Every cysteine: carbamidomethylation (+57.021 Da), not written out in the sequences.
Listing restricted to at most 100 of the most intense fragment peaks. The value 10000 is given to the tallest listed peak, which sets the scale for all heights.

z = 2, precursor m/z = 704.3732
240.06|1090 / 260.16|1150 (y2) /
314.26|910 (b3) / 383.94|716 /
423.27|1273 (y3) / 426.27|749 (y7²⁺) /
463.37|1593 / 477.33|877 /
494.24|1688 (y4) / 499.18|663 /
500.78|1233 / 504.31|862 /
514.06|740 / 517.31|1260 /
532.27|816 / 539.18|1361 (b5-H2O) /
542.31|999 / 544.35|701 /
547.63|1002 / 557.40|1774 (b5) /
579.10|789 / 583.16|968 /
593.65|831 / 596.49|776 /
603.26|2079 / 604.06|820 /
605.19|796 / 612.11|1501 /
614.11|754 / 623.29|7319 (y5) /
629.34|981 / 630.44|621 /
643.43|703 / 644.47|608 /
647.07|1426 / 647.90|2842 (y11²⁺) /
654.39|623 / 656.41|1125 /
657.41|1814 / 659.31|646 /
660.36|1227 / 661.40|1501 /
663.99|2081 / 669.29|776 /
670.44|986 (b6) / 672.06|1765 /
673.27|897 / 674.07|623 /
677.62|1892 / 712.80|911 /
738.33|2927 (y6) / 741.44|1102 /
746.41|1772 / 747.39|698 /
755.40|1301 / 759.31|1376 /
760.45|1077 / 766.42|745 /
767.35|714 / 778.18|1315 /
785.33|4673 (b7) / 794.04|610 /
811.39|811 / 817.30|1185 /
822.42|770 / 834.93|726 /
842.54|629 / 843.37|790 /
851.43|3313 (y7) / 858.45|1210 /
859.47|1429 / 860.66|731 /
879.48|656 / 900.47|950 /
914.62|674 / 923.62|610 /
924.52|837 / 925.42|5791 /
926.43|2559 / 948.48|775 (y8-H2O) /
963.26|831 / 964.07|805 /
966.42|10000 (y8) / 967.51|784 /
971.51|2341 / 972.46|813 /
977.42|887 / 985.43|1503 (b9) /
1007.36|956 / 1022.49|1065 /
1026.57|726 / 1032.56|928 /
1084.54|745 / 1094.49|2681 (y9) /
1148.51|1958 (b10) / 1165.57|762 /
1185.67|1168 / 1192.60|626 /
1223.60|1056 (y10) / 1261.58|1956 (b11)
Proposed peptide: LAEKDLDEAYLK
Confidence in the match: 99%
Close rivals: none in contention
Modified residues: none; Elemental formula: C63H102N14O22; Error: +1.8 ppm; Matched intensity: 37%; Backbone bonds with an ion: 11 of 11; Order not shown by the fragments: none

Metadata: The study covers Mus musculus and Rattus norvegicus. The sample: material: brain membrane fraction; treatment: affinity purification with anti-NRX1A; method: Orbitrap Elite, CID top10. The proteins underwent trypsin digestion. The fragment scans are low resolution (about ±0.5 m/z).